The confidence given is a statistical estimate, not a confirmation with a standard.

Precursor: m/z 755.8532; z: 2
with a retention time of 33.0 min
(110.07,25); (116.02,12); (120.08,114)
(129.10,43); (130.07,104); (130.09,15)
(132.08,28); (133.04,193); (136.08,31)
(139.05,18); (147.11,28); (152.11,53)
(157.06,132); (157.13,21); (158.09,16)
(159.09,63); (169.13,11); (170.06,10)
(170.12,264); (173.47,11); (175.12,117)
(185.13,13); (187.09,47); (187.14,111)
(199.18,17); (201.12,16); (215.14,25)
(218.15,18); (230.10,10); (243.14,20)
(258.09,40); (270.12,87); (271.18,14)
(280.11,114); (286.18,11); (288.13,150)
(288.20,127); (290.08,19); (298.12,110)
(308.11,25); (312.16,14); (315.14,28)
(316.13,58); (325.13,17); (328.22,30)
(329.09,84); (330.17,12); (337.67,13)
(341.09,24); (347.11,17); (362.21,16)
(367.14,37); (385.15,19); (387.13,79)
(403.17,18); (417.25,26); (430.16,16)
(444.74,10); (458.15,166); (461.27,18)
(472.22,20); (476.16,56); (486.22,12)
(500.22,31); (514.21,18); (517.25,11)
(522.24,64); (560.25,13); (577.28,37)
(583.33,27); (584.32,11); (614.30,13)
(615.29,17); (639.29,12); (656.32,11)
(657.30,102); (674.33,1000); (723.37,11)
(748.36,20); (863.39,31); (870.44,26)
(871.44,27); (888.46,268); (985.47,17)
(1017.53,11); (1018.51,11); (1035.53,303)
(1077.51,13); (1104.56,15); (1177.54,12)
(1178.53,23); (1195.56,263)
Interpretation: EWC[+57.0215]FK[+86.0368]PC[+57.0215]EIR (very likely, 90%)
Molecular formula: C67H99N17O19S2; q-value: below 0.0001
Fragment annotation: 120.08 is Imm-F | 133.04 is Imm-C(cam) | 158.09 is y1-NH3 | 159.09 is Imm-W | 175.12 is y1 | 215.14 is int. EI-CO | 230.10 is int. PC[+57.0215]-CO | 243.14 is int. EI | 258.09 is int. PC[+57.0215] | 271.18 is y2-NH3 | 280.11 is int. C[+57.0215]F-CO | 288.13 is a2 | 288.20 is y2 | 290.08 is int. C[+57.0215]E | 298.12 is b2-H2O | 308.11 is int. C[+57.0215]F | 316.13 is b2 | 337.67 is y5 2+ | 362.21 is int. FK[+86.0368] | 387.13 is int. PC[+57.0215]E | 403.17 is int. C[+57.0215]EI | 417.25 is y3 | 444.74 is y6 2+ | 458.15 is b3-H2O | 472.22 is int. K[+86.0368]PC[+57.0215] | 476.16 is b3 | 500.22 is int. PC[+57.0215]EI | 522.24 is int. C[+57.0215]FK[+86.0368] | 560.25 is y4-NH3 | 577.28 is y4 | 656.32 is y5-H2O | 657.30 is y5-NH3 | 674.33 is y5 | 871.44 is y6-NH3 | 888.46 is y6 | 1017.53 is y7-H2O | 1018.51 is y7-NH3 | 1035.53 is y7 | 1177.54 is y8-H2O | 1178.53 is y8-NH3 | 1195.56 is y8

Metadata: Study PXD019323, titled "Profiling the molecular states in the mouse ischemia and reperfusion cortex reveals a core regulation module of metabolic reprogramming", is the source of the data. The sample is from Mus musculus. Digestion of the proteins employed trypsin. Instrument: Q Exactive Plus, HCD.